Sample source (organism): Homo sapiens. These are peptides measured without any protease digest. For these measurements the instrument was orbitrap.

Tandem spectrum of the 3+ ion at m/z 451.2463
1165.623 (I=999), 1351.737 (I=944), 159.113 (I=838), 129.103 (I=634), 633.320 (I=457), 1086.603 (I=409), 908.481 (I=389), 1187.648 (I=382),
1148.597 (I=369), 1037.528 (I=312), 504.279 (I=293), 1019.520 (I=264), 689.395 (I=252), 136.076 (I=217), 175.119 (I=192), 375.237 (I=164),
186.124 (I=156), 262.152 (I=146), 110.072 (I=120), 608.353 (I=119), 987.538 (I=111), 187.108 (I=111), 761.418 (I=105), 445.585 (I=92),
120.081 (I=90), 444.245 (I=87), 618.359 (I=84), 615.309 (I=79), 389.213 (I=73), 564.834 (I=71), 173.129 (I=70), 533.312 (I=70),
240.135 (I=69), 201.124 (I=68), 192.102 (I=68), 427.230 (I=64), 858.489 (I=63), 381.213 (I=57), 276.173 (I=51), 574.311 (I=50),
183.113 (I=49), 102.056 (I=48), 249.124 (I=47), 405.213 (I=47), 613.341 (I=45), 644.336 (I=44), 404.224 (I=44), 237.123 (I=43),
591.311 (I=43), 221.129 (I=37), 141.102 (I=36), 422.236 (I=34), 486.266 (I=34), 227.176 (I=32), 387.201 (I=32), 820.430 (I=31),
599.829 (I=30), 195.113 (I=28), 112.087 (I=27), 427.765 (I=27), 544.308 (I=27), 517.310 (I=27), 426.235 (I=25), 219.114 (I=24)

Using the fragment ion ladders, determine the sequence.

The 3+ precursor ion, m/z 451.2463, has neutral mass 1350.717 Da.

y ions read from the C-terminal end; the starting point is water plus a proton (19.018):
y1 175.119: +156.101 = R
y2 262.152: +87.033 = S
y3 375.237: +113.085 = L/I
y4 504.279: +129.042 = E
y5 633.320: +129.041 = E
y6 761.418: +128.098 = K
y7 908.481: +147.063 = F
y8 1037.528: +129.047 = E
y9 1165.623: +128.095 = K
Subtracting the last y ion from MH+: 186.10 = maybe S + V; order not shown

From the N-terminus, the b series, with one proton (1.007) as its origin:
b2 187.108: +186.101 = maybe S + V; order not shown
b4 444.245: +257.137 = maybe E + K, or R + T; order not shown
b5 591.311: +147.066 = F

Reading, N- to C-terminus: [186.101 Da]KEFKEELSR (unresolved stretches are given as masses). L stands for leucine or isoleucine, which have the same mass.

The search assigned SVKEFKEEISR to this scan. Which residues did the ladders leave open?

SV accounts for the 186.101 gap (calc. 186.100).
The peptide's calculated mass is 1350.714 Da.

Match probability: 0.99
Annotated peaks:
y1+	175.119
y2+	262.152
y3+	375.237
y4+	504.279
y5+	633.320
y6+	761.418
y6++	381.213
y7+	908.481
y8+	1037.528
y9+	1165.623
y9+++	389.213
y10+++	422.236
b2+	187.108
b4+	444.245
b5+	591.311
y4-H2O+	486.266
y5-H2O+	615.309
y8-H2O+	1019.520
y9-NH3+	1148.597
y9-H2O++	574.311
b4-H2O+	426.235
a2+	159.113
int. IS-CO	173.129
int. IS-H2O	183.113
int. IS	201.124
int. FK	276.173
int. KEF-H2O	387.201
int. KEF	405.213
int. KEFK	533.312
E immonium	102.056
R-NH3 immonium	112.087
F immonium	120.081